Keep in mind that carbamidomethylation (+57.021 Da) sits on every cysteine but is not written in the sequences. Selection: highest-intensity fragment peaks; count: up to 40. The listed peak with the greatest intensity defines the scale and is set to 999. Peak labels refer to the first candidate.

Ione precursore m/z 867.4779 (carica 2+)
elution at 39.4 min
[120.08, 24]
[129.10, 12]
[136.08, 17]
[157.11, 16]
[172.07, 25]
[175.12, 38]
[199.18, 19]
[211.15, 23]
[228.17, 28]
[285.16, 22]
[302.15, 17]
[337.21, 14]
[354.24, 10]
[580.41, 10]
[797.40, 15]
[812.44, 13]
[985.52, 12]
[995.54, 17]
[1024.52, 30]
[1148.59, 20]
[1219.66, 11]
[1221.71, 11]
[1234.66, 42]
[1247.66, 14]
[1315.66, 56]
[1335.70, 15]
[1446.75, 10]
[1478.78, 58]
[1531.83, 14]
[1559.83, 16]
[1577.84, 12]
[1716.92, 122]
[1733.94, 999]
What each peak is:
175.12 → y1
1478.78 → y13
1577.84 → y14
985.52 → b9
1148.59 → b10
1247.66 → b11
1446.75 → b13
1559.83 → b14
157.11 → y1-H2O
1219.66 → a11
1531.83 → a14
1733.94 → p
120.08 → Imm-F
136.08 → Imm-Y
Interpretation: RVPVSNGFQYVQALR
Assignment confidence: 90%
Calculated monoisotopic mass: 1732.9373 Da | Share of listed intensity explained: 72% | Bond coverage: 7 of 14 | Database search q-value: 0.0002 | Observed mass: 1732.941 Da

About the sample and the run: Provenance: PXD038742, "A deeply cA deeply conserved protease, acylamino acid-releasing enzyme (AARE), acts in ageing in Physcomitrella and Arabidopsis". Proteolysis was carried out with trypsin. Instrument = Q Exactive.